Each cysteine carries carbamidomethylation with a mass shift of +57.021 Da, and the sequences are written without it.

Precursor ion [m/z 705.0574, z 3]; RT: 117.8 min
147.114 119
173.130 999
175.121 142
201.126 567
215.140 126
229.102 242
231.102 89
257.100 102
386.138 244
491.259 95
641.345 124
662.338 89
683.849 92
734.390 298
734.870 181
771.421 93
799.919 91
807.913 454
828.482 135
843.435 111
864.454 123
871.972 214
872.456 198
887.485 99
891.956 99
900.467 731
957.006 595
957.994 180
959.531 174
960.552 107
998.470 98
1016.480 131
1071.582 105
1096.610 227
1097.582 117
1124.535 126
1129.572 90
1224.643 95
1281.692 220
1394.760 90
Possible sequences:
1. TVIGGSGFLGQHMVEQLLAR [0.99]
Modified residues: none; Theoretical neutral mass: 2112.1150 Da; Error: +16.7 ppm; Intensity explained: 56%; Cleavages seen: 12 of 19; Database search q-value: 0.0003; From protein: Sterol-4-alpha-carboxylate 3-dehydrogenase, decarboxylating (NSDHL, Q15738); Species: Homo sapiens; Precursor neutral mass: 2112.150 Da; Residues the ladder does not order: T1-V2, V14-A19
Peak labels: 173.130 = a(2), 175.121 = y(1), 201.126 = b(2), 641.345 = y(11)++, 683.849 = b(14)-H2O++, 771.421 = y(13)++, 799.919 = y(14)++, 828.482 = y(7), 843.435 = y(15)++, 891.956 = y(17)-NH3++, 900.467 = y(17)++, 957.006 = y(18)++, 959.531 = y(8), 1096.610 = y(9), 1224.643 = y(10), 1281.692 = y(11), 1394.760 = y(12)

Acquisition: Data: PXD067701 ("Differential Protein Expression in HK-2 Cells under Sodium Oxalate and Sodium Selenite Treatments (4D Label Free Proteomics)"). Organism of origin: Homo sapiens. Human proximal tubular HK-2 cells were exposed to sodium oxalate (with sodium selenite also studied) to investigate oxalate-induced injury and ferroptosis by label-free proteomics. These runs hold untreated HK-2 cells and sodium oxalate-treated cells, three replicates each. Sample conditions: strain: HK-2; material: cells. Protein cleavage by trypsin. Spectra were acquired by HCD fragmentation; the instrument was Q Exactive.